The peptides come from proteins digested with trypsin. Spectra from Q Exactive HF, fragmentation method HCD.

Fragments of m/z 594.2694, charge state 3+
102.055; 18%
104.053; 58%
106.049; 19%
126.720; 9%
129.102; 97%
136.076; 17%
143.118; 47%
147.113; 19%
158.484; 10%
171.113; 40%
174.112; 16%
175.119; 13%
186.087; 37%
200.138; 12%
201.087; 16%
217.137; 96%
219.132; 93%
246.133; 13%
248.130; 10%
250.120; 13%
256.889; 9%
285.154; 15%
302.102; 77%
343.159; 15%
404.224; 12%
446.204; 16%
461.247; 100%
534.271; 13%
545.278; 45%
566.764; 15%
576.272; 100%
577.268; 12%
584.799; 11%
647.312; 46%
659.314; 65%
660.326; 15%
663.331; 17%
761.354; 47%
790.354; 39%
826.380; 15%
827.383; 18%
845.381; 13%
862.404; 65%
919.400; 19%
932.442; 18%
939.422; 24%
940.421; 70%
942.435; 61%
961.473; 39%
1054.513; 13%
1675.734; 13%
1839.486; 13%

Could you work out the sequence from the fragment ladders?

Given a precursor m/z of 594.2694 and a charge of 3+, the neutral mass equals 1779.786 Da.

y ions in order from the C-terminus, measured from water plus a proton (19.018):
y1 175.119: +156.101 = R
y3 404.224: +229.105 = possibly Q + T (order not shown)
y4 461.247: +57.023 = G
y5 576.272: +115.025 = tentatively D
y6 647.312: +71.040 = A
y7 761.354: +114.042 = N
y8 862.404: +101.050 = T
From the last y ion to the intact peptide (MH+): 918.39 = a gap of unknown composition

The b series is read from the N-terminus and starts from a proton (1.007):
b ion 446.204: +445.197 = a gap of unknown composition
b ion 545.278: +99.074 = V
b ion 659.314: +114.036 = N
b ion 790.354: +131.040 = M
b ion 919.400: +129.046 = E

Putting the steps together: <gap 445.197>VNMETNA<gap 115.025>G<gap 229.105>R. This is not a full sequence.

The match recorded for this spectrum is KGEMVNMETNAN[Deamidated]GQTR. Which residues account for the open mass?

445.197 Da is KGEM, whose residues add up to 445.200.
115.025 Da is N[Deamidated], whose residues add up to 115.027.
229.105 Da is QT, whose residues add up to 229.106.
The whole peptide comes to 1779.788 Da, against 1779.786 measured.

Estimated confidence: very high
What each peak is: 175.119: y1; 404.224: y3; 461.247: y4; 576.272: y5; 647.312: y6; 761.354: y7; 862.404: y8; 446.204: b4; 545.278: b5; 659.314: b6; 790.354: b7; 919.400: b8; 845.381: y8-NH3; 102.055: imm E; 104.053: imm M